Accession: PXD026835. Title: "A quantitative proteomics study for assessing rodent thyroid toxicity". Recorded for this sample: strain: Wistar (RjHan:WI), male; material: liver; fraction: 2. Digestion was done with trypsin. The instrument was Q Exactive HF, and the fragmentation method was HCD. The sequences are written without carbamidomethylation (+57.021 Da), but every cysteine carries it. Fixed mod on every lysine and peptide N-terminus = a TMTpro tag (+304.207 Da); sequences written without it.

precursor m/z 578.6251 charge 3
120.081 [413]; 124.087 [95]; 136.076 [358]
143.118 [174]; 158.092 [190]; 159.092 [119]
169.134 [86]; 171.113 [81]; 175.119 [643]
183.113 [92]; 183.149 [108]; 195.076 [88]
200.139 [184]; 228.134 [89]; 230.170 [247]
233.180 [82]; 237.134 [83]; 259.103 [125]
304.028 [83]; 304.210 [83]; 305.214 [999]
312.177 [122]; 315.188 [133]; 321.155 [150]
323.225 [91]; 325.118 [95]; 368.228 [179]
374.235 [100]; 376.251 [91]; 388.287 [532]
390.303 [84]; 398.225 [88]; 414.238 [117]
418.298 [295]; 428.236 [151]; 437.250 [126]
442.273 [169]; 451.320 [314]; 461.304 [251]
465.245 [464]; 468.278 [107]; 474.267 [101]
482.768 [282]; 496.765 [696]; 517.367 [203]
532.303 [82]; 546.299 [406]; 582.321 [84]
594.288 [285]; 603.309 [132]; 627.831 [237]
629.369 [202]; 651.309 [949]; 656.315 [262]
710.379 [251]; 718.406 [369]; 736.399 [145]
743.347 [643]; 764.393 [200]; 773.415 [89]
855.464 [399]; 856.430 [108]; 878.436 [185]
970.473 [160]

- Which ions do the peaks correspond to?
  175.12 [y1], 656.32 [y5], 743.35 [y6], 856.43 [y7], 970.47 [y8], 465.25 [b1], 594.29 [b2], 651.31 [b3], 764.39 [b4], 878.44 [b5], 158.09 [y1-17], 321.16 [y2-17], 437.25 [a1], 736.40 [a4], 259.10 [int SGN], 120.08 [imm. F], 136.08 [imm. Y], 305.21 [cleaved tag]

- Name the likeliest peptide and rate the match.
  CEGINISGNFYR (0.99)

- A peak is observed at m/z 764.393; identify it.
  At m/z 764.393: b4, corresponding to the first 4 residues (CEGI), charge 1+.